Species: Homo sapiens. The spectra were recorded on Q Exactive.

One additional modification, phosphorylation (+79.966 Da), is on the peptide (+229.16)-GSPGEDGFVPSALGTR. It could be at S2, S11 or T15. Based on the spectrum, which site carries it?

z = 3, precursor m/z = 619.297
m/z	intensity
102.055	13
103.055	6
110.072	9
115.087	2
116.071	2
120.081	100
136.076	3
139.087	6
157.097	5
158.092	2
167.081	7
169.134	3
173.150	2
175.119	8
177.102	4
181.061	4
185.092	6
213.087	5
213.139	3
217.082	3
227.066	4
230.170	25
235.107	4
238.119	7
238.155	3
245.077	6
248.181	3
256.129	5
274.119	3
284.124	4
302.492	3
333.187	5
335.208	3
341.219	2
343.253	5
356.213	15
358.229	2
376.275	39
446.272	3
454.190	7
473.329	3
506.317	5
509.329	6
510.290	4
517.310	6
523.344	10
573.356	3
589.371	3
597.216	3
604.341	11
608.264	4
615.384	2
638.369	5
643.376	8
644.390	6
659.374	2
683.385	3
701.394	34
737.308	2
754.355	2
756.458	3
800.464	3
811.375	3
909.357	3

The signal assigned to b2 at 454.190, y6 at 604.341 and y7 at 701.394 is compatible with S2 and not with S11. b2 at 454.190, y6 at 604.341 and y7 at 701.394 can be matched with the modification on S2, but not with it on T15. The site is S2, that is, (+229.16)-GS(+79.97)PGEDGFVPSALGTR.

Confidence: 0.99
Peak annotations: 175.119 = y1, 333.187 = y3, 446.272 = y4, 517.310 = y5, 604.341 = y6, 701.394 = y7, 800.464 = y8, 454.190 = b2, 608.264 = b4, 737.308 = b5, 909.357 = b7, 158.092 = y1-NH3, 683.385 = y7-H2O, 356.213 = b2-H3PO4, 510.290 = b4-H3PO4, 754.355 = b6-H3PO4, 811.375 = b7-H3PO4, 157.097 = int. PS-CO, 167.081 = int. PS-H2O, 185.092 = int. PS, 217.082 = int. ED-CO, 227.066 = int. ED-H2O, 238.119 = int. PSA-H2O, 245.077 = int. ED, 256.129 = int. PSA, 284.124 = int. PGE, 102.055 = immonium E, 120.081 = immonium F, 230.170 = tag ion